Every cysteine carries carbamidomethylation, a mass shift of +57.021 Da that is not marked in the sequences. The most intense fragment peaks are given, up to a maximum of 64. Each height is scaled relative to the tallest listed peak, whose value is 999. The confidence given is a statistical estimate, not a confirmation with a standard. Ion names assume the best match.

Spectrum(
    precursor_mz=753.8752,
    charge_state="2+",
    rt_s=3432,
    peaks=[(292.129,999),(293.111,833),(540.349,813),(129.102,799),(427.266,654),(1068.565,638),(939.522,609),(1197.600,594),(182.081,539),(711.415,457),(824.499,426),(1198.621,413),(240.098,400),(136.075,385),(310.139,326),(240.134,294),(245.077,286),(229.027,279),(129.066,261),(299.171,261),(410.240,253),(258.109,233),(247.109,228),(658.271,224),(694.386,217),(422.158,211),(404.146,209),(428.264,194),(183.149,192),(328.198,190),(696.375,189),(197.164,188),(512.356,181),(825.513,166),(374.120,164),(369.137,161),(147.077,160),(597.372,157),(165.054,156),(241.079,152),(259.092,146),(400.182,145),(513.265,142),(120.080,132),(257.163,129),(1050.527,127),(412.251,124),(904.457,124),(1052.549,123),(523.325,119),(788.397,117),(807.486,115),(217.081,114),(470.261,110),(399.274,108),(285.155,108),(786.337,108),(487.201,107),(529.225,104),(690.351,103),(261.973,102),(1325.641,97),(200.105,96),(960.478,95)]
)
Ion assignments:
  182.081 y1 +Y
  310.139 y2 +Q
  257.163 b2 +KQ
  328.198 b3 +A
  427.266 b4 +V
  540.349 b5 +I
  597.372 b6 +G
  711.415 b7 +N
  824.499 b8 +L
  939.522 b9 +D
  470.261 b9^2
  1068.565 b10 +E
  1197.600 b11 +E
  292.129 y2-H2O
  293.111 y2-NH3
  422.158 y3-NH3
  240.134 b2-NH3
  410.240 b4-NH3
  523.325 b5-NH3
  694.386 b7-NH3
  399.274 a4
  512.356 a5
  200.105 int QA
  217.081 int DE-CO
  240.098 int EQ-H2O
  241.079 int EE-H2O
  245.077 int DE
  258.109 int EQ
  259.092 int EE
  285.155 int IGN
  299.171 int QAV
  374.120 int DEE
  400.182 int GNLD
  487.201 int LDEE
  136.075 immonium Y
Match: KQAVIGNLDEEQY [0.99]
Calculated monoisotopic mass: 1505.7362 Da
Error: -0.2 ppm
Bond coverage: 11 of 12
Protein: Uncharacterized protein KIAA0513 (KIAA0513, O60268)
Protein's organism: Homo sapiens
Observed mass: 1505.736 Da
Stretches of unproven order: K1-Q2

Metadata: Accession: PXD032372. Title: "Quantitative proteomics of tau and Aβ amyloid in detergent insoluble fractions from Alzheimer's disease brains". The analysed material came from Homo sapiens. Sample conditions: material: frontal cortex; clinical group: Alzheimer's disease. Digestion protease: Lys-N. MS2 spectra: HCD, acquired on Orbitrap Eclipse.